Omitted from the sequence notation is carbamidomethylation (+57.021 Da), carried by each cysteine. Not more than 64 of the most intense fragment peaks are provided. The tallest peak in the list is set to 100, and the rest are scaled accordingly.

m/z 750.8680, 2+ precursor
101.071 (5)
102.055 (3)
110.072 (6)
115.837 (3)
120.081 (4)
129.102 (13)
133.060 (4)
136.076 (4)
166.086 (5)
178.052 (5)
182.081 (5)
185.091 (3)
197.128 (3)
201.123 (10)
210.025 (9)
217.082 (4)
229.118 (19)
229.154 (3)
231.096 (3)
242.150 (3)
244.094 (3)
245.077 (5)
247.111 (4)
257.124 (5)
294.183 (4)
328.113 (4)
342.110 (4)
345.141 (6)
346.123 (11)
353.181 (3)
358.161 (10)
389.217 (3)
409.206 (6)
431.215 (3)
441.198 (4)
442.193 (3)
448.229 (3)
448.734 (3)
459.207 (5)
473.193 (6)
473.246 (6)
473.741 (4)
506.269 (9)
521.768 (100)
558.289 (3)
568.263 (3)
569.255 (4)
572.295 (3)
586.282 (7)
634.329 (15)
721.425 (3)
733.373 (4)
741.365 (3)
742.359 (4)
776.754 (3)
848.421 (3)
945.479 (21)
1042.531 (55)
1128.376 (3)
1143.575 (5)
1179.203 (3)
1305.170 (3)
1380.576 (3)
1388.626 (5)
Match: IDETPPVDQPSRF
Match confidence: secure, 99%
Close rivals: none close
Precursor mass error: -2.8 ppm | Intensity explained: 71% | Species: Homo sapiens | Precursor neutral mass: 1499.721 Da | Residues whose order the peaks leave open: I1-D2, V7-D8, P10-R12
Labelled peaks:
- y1, 166.09
- y4, 506.27
- y5, 634.33
- y7, 848.42
- y8, 945.48
- y8(2+), 473.25
- y9, 1042.53
- y9(2+), 521.77
- y10, 1143.58
- y10(2+), 572.30
- b2, 229.12
- b3, 358.16
- b4, 459.21
- b4-H2O, 441.20
- a2, 201.12
- a4, 431.22
- parent-NH3(2+), 742.36
- internal PS, 185.09
- internal PV, 197.13
- internal DE-CO, 217.08
- internal ET, 231.10
- internal DQ, 244.09
- internal DE, 245.08
- internal PPV, 294.18
- internal DET-H2O, 328.11
- internal DET, 346.12
- internal PPVD, 409.21
- imm(Q), 101.07
- imm(E), 102.06
- imm(F), 120.08

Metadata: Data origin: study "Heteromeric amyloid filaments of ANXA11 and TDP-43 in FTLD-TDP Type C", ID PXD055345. Sample organism: Homo sapiens. Sample conditions: material: prefrontal cortex, sarkosyl-insoluble filament extract; clinical group: FTLD-TDP type C; extract: sarkosyl-insoluble, chymotrypsin digest; fraction: 1. Proteolysis: chymotrypsin. The measurements used Q Exactive Plus as the mass spectrometer and HCD for fragmentation.